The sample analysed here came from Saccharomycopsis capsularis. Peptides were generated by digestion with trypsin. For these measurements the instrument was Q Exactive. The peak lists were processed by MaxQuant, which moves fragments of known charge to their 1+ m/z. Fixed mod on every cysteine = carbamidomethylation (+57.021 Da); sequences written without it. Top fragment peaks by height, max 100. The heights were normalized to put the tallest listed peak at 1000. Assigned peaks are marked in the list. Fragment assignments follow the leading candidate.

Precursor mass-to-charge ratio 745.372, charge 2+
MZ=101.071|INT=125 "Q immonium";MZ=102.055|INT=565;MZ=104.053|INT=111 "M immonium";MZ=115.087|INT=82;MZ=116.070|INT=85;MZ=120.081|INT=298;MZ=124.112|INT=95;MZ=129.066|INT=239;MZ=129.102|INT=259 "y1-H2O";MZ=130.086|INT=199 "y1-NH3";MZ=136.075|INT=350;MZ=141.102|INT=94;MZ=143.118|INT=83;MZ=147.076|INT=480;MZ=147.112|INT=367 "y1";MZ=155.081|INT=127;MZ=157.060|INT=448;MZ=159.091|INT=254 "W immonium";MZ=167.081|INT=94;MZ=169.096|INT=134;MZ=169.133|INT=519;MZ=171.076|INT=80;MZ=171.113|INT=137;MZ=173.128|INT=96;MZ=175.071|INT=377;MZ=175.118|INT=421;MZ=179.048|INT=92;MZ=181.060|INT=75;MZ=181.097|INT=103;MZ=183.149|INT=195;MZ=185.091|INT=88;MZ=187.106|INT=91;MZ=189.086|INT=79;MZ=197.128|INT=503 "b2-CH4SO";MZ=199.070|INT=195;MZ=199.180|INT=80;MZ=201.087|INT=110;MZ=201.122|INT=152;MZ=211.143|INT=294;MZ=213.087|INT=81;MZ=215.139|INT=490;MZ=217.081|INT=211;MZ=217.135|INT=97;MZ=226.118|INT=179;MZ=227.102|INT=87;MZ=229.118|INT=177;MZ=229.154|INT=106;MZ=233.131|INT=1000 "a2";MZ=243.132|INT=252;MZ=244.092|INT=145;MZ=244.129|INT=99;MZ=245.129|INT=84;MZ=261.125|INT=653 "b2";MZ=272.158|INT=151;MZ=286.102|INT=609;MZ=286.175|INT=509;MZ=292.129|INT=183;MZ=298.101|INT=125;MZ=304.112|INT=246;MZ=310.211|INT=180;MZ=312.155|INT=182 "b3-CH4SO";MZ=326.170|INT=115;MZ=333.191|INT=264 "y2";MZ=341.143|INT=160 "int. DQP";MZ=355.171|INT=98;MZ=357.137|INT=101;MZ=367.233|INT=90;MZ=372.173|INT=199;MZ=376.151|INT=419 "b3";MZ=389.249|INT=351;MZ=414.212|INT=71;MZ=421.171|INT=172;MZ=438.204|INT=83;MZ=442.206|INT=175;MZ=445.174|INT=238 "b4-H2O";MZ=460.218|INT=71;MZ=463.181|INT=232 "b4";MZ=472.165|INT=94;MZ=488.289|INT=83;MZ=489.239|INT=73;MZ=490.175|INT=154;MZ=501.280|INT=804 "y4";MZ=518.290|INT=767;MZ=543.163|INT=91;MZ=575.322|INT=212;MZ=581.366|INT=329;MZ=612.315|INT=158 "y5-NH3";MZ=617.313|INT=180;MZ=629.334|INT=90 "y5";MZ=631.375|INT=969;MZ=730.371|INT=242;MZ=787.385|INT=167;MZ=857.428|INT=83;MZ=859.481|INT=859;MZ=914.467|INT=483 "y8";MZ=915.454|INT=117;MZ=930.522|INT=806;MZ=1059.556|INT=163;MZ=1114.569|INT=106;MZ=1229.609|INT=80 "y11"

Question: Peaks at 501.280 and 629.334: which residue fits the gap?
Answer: The observed gap, 128.054, agrees with the residue mass of glutamine (Q), 128.059.

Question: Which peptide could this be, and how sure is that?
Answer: M[Oxidation]LDSIGIDQPAWK, 99%

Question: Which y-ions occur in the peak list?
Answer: y1, y2, y4, y5, y8 and y11.

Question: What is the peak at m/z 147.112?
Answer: The identity of the m/z 147.112 peak is y1: the last residue (K), charge 1+.